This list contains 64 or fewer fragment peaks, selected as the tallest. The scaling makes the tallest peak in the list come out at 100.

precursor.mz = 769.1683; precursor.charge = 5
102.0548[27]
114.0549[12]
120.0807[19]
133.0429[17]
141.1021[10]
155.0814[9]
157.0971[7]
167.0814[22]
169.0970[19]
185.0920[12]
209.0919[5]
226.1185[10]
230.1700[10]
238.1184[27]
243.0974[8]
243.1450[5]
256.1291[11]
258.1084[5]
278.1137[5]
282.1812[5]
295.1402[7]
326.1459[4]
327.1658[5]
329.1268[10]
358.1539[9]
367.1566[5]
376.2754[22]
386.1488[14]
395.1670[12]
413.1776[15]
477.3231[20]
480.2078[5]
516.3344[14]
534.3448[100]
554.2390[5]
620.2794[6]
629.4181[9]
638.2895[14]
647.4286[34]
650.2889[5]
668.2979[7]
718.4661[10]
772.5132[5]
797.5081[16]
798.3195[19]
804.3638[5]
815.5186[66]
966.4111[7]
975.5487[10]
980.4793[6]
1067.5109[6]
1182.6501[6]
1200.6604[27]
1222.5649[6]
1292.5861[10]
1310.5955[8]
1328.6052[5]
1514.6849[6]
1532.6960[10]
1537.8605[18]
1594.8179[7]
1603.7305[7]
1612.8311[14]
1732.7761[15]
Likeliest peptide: [Acetyl]-AEPSAATQSHSISSSSFGAEPSAPGGGGSPGAC[Carbamidomethyl]PALGTK[TMT6plex]
Confidence in the match: 90%
Chemical formula: C158[13C]4H254N45[15N]O60S; Calculated monoisotopic mass: 3840.8064 Da; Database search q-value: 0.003; Taxon: Homo sapiens; Precursor neutral mass: 3840.805 Da
Peak assignments: y3+ = 534.3448; y6+ = 815.5186; y4+ = 647.4286; imm. E = 102.0548; y10+ = 1200.6604; int PSA-H2O = 238.1184; int PS-H2O = 167.0814; y1+ = 376.2754; y2+ = 477.3231; int AP = 169.0970; imm. F = 120.0807; imm. C(cam) = 133.0429; y6-H2O+ = 797.5081; int PGGGGS = 413.1776; y3-H2O+ = 516.3344; y16+ = 1612.8311; int PGAC[Carbamidomethyl] = 386.1488; int PS = 185.0920; b1+ = 114.0549; int PSA = 256.1291; cleaved tag = 230.1700; y5+ = 718.4661; int AC[Carbamidomethyl]P = 329.1268; int AP-CO = 141.1021; y7+ = 975.5487; b13-NH3+ = 1292.5861; int APG = 226.1185; int PG = 155.0814; y4-H2O+ = 629.4181; b2+ = 243.0974; y16-H2O+ = 1594.8179; int PS-CO = 157.0971; y10-H2O+ = 1182.6501; b12+ = 1222.5649; int PSAA = 327.1658; int GAE = 258.1084; b5-H2O+ = 480.2078; int PAL = 282.1812; int PGAC[Carbamidomethyl]PA = 554.2390; int PGGGG = 326.1459

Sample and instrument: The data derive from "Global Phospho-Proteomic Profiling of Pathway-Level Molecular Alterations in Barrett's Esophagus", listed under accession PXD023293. Source organism: Homo sapiens. Sample conditions: material: esophageal biopsy; multiplexed: Barrett's esophagus, paired adjacent normal and non-Barrett's control biopsies. Digest: trypsin. The mass spectrometer used for acquisition was Q Exactive HF-X. Fragments with a clear isotope pattern were recalculated as singly charged ions.